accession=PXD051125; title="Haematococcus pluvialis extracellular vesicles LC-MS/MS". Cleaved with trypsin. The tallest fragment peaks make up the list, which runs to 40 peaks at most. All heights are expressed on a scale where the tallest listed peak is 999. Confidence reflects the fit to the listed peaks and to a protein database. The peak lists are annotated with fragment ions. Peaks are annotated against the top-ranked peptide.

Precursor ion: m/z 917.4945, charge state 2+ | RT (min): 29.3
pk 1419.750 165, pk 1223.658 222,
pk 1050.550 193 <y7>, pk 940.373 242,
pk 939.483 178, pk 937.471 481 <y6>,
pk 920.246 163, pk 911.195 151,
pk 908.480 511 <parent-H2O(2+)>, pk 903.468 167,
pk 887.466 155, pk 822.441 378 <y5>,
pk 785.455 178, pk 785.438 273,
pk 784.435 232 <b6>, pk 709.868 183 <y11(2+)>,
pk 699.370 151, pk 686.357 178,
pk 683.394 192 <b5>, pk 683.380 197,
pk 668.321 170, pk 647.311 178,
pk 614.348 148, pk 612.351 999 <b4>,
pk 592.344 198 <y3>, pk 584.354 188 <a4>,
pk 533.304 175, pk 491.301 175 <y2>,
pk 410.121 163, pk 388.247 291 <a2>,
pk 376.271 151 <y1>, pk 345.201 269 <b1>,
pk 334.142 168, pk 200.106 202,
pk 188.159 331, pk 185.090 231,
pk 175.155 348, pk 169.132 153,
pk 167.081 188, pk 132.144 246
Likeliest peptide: [TMT6plex]-DAPVATIDETTDK[TMT6plex], very strong, 99%
Modifications: a TMT 6/10/11-plex tag on the N-terminus and a TMT 6/10/11-plex tag on K13 | Chemical formula: C73[13C]8H134N16[15N]2O29 | Precursor mass error: -1.6 ppm | Cleavages seen: 10 of 12 | Residues whose order the peaks leave open: P3-V4, E9-T10